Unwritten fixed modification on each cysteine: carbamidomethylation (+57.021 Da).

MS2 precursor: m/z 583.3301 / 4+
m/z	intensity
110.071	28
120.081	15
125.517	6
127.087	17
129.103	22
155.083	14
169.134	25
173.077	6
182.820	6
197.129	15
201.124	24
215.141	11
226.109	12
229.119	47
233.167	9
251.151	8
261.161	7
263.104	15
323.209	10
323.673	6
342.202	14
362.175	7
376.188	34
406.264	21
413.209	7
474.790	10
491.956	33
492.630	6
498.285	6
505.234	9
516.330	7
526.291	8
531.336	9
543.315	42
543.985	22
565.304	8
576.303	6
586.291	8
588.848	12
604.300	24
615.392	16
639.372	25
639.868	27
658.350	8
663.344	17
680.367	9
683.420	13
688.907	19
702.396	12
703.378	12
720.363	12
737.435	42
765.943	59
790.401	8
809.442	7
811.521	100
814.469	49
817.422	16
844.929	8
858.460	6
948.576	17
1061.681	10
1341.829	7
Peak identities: 516.330: y4, 615.392: y5 +V, 811.521: y7 +PV, 406.264: y7++, 948.576: y8 +H, 474.790: y8++, 531.336: y9++ +L, 588.848: y10++ +D, 639.372: y11++ +T, 688.907: y12++ +V, 737.435: y13++ +P, 491.956: y13+++, 765.943: y14++ +G, 814.469: y15++ +P, 543.315: y15+++, 229.119: b2 +VE, 342.202: b3 +I, 604.300: b5 +FD, 703.378: b6 +V, 858.460: b16++, 129.103: y1-H2O, 586.291: b5-H2O, 201.124: a2, 576.303: a5, 127.087: internal PG-CO, 155.083: internal PG, 169.134: internal VP-CO, 197.129: internal VP, 233.167: internal IF-CO, 251.151: internal LH, 261.161: internal IF, 263.104: internal FD, 362.175: internal FDV, 376.188: internal IFD, 505.234: internal EIFD, 526.291: internal PVTDL, 663.344: internal PVTDLH, 110.071: immonium H, 120.081: immonium F, 639.868: y11++ isotope
Shortlist:
1) VEIFDVPGPVTDLHPVVVNRK (99%)
Modifications: none
Chemical formula: C107H172N28O30
Monoisotopic mass: 2329.2794 Da
Backbone bonds with an ion: 14 of 20
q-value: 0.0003
Protein match: Titin (TTN, A0ABM5EUM0)
Stretches of unproven order: V1-E2, F4-D5, P15-V16, V18-K21

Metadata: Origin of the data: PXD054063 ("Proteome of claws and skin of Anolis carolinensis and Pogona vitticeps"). Species in the dataset: Anolis carolinensis and Pogona vitticeps. The peptides come from proteins digested with trypsin. Instrument: Orbitrap Exploris 480; fragmentation: HCD.